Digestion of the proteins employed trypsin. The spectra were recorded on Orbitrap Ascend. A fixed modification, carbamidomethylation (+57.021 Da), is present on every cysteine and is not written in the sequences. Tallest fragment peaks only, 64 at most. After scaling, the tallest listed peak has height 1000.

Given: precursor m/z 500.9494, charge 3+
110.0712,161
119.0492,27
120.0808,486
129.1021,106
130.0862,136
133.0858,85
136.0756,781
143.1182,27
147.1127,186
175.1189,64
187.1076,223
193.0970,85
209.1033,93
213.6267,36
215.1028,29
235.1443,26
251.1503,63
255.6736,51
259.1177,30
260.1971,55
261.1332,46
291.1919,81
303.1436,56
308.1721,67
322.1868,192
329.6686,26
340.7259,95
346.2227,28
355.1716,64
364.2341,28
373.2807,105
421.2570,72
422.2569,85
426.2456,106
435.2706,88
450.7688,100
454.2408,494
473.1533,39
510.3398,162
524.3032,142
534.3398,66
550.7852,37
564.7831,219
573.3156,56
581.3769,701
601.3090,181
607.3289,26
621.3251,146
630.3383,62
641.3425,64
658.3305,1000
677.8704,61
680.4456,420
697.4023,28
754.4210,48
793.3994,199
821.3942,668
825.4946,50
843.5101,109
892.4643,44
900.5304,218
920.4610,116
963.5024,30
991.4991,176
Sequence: no reliable match